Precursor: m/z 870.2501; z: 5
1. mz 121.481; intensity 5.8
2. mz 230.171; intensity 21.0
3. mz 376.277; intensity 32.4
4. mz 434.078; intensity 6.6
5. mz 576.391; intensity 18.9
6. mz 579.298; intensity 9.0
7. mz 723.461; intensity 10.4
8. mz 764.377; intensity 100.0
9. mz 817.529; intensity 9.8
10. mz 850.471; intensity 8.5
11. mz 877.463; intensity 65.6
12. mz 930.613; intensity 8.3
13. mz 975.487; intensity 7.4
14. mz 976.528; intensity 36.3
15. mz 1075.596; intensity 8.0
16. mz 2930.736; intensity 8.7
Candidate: (+229.16)-YADQGLVVLGAPC(+57.02)NQFGHQENC(+57.02)K(+229.16)NEEILQSLK(+229.16), good
Modifications: a TMT 6/10/11-plex tag on the N-terminus, carbamidomethylation on C13, carbamidomethylation on C22, a TMT 6/10/11-plex tag on K23 and a TMT 6/10/11-plex tag on K32
Molecular formula: C181[13C]12H307N48[15N]3O58S2
Monoisotopic mass: 4346.2396 Da
Mass error: -5.9 ppm
Cleavages seen: 9 of 31
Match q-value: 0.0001
Species: Danio rerio
Measured neutral mass: 4346.214 Da
Ions assigned: y1 at 376.277 | y3 at 576.391 | y5 at 817.529 | y6 at 930.613 | b3 at 579.298 | b5 at 764.377 | b6 at 877.463 | b7 at 976.528 | b8 at 1075.596 | intact tag at 230.171

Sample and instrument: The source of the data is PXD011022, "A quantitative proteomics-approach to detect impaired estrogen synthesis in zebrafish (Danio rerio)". Species sampled: Danio rerio. Sample conditions: material: liver; time: 21 days exposure. For digestion, trypsin was used. The instrument used was Q Exactive.